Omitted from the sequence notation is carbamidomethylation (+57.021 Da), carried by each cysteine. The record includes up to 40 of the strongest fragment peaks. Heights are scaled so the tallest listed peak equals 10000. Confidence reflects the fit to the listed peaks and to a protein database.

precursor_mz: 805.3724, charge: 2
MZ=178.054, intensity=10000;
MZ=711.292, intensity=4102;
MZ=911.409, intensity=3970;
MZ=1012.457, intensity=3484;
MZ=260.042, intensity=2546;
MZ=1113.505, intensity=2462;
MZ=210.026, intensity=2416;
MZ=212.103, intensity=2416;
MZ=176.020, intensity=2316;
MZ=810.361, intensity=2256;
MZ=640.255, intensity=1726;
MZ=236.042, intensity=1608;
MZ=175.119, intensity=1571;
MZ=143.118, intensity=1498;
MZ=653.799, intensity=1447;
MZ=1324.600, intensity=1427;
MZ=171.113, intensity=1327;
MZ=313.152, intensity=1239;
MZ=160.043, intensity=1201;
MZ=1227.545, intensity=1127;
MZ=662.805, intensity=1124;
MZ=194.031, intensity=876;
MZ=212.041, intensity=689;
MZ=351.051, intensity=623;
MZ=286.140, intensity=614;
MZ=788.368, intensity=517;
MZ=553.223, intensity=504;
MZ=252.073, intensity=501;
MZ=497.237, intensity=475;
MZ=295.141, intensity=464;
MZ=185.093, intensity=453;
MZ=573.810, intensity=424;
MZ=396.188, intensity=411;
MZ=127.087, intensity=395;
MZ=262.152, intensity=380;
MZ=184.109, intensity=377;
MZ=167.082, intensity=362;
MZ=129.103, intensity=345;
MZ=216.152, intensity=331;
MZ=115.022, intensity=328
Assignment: GLDPNTTTVASCMSR (confident)
Calculated monoisotopic mass: 1608.7236 Da
Error: +4.1 ppm
Intensity explained: 56%
Backbone bonds with an ion: 12 of 14
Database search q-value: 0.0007
Protein: CBS domain-containing protein (NITINOP_1780, A0A0S4KQN3)
Position in protein: 190-204
Organism: Candidatus Nitrospira
Order taken from the database: G1-L2, C12-M13
Ions assigned:
m/z 711.292: y6
m/z 911.409: y8
m/z 1012.457: y9
m/z 1113.505: y10
m/z 212.103: int(PN)
m/z 810.361: y7
m/z 640.255: y5
m/z 175.119: y1
m/z 143.118: a2
m/z 653.799: y12-H2O++
m/z 1324.600: y12
m/z 171.113: b2
m/z 313.152: int(PNT)
m/z 1227.545: y11
m/z 662.805: y12++
m/z 286.140: b3
m/z 553.223: y4
m/z 497.237: b5
m/z 295.141: int(PNT-H2O)
m/z 262.152: y2
m/z 184.109: int(PN-CO)

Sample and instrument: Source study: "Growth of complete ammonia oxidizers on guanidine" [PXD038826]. The sample was obtained from Candidatus Nitrospira inopinata. The proteins had been digested by trypsin. Run on Q Exactive HF, fragmented with HCD.